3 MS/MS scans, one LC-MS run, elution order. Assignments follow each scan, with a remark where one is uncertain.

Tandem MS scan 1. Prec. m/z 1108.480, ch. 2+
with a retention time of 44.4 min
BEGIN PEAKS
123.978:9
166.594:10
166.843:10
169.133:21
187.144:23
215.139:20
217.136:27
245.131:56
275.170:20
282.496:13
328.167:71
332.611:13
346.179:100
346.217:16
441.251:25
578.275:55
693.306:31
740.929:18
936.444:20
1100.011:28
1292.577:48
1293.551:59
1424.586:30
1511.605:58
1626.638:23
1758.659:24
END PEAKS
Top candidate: LMTIMDSMN[Deamidated]DQELDSTDGAK, 50%; or LMTIMDSMNDQ[Deamidated]ELDSTDGAK, 40%
The doubt is over which residue is modified.
Protein: Signal recognition particle subunit SRP54 (SRP54, P61011) | Protein positions: 375-394
Assigned peaks for the first candidate: int(TI-CO) = 187.14 | int(TI) = 215.14 | a2 = 217.14 | b2 = 245.13 | y3 = 275.17 | b3-H2O = 328.17 | b3 = 346.18 | b4-H2O = 441.25 | y6 = 578.28 | y7 = 693.31 | y12 = 1293.55 | y13 = 1424.59 | y14 = 1511.61 | y15 = 1626.64

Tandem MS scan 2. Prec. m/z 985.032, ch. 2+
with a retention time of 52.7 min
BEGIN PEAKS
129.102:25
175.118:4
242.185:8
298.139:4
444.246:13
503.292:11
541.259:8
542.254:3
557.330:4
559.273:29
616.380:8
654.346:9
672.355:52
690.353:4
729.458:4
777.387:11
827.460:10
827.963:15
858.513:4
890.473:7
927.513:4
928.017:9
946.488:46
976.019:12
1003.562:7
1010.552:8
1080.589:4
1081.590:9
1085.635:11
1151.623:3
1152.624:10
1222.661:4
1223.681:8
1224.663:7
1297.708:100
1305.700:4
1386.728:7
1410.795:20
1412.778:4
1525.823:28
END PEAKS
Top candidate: N[Deamidated]SLKDLPDVQELITQVR, 99%
Modifications: deamidation on N1 | Explained intensity: 67% | Bond coverage: 11 of 16 | Protein: Signal recognition particle subunit SRP68 (SRP68, Q9UHB9) | Protein positions: 505-521
Assigned peaks: y1 = 175.12 | int(LK) = 242.19 | b3-H2O = 298.14 | b4 = 444.25 | y4 = 503.29 | b5-H2O = 541.26 | b5 = 559.27 | y5 = 616.38 | b6-H2O = 654.35 | b6 = 672.36 | y6 = 729.46 | y14²⁺ = 827.46 | y14²⁺ iso1 = 827.96 | y7 = 858.51 | y16²⁺ = 927.51 | y16²⁺ iso1 = 928.02 | p-H2O²⁺ = 976.02 | y9 = 1085.64 | y11 = 1297.71 | y12 = 1410.80 | y13 = 1525.82

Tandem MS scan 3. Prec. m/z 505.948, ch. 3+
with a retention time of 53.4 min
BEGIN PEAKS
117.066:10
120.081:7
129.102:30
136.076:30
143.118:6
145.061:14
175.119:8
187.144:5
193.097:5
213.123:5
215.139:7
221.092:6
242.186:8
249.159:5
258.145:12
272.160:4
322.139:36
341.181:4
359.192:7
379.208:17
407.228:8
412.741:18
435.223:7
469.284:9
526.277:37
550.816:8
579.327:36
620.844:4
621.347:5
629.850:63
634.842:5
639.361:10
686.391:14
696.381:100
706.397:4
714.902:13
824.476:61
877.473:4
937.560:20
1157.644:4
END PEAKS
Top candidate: SGLTGYIKGIFGFR, 99%
Modifications: none | Explained intensity: 90% | Bond coverage: 12 of 13 | Protein: Signal recognition particle subunit SRP68 (SRP68, Q9UHB9) | Protein positions: 613-626
Assigned peaks: a2 = 117.07 | F immonium = 120.08 | Y immonium = 136.08 | b2 = 145.06 | y1 = 175.12 | int(LT-CO) = 187.14 | int(GY-CO) = 193.10 | int(LT) = 215.14 | int(GY) = 221.09 | int(IK) = 242.19 | b3 = 258.15 | int(GLT) = 272.16 | int(TGY) = 322.14 | b4-H2O = 341.18 | b4 = 359.19 | y3 = 379.21 | y7²⁺ = 412.74 | int(LTGY) = 435.22 | y8²⁺ = 469.28 | y4 = 526.28 | y9²⁺ = 550.82 | y10²⁺ = 579.33 | y11-H2O²⁺ = 620.84 | y11-H2O²⁺ iso1 = 621.35 | y11²⁺ = 629.85 | y5 = 639.36 | y12²⁺ = 686.39 | y6 = 696.38 | y13²⁺ = 714.90 | y7 = 824.48 | b9 = 877.47 | y8 = 937.56 | y10 = 1157.64

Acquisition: The biological material was derived from Homo sapiens. Proteins were digested with trypsin. The spectra were recorded with HCD fragmentation.